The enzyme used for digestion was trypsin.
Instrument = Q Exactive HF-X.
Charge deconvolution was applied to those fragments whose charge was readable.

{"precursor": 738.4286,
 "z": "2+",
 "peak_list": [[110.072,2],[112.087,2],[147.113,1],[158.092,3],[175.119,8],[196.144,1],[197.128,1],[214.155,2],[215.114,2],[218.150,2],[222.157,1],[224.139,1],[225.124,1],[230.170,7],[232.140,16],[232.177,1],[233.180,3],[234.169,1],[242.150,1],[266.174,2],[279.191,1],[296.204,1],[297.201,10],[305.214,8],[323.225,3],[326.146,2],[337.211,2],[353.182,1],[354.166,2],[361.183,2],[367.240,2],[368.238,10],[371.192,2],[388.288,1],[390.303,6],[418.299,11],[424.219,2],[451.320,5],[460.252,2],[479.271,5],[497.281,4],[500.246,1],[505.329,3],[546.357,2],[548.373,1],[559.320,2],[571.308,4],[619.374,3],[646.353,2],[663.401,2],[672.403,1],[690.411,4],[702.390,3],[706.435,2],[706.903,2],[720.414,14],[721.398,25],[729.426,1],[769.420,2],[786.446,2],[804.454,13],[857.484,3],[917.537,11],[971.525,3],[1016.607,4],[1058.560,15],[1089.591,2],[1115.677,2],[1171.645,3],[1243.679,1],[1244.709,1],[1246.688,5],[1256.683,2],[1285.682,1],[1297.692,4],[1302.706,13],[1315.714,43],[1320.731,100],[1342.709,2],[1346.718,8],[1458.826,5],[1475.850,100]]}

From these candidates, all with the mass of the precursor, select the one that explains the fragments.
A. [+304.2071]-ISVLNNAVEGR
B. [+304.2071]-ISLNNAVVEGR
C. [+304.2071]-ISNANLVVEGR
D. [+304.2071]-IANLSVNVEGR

Option C. Count of matched b and y ions: 11 for A, 13 for B, 19 for C and 9 for D.

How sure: 99%
Assignments: immonium R-NH3 = 112.087; y1-NH3 = 158.092; y1 = 175.119; y2-NH3 = 215.114; y2 = 232.140; whole tag = 305.214; y3 = 361.183; a1 = 390.303; b1 = 418.299; y4 = 460.252; b2 = 505.329; y5 = 559.320; b3 = 619.374; y6 = 672.403; b4 = 690.411; p-H2O^2 = 729.426; y7-NH3 = 769.420; y7 = 786.446; b5 = 804.454; y8 = 857.484; b6 = 917.537; y9 = 971.525; b7 = 1016.607; y10 = 1058.560; b8 = 1115.677; b9 = 1244.709; p = 1475.850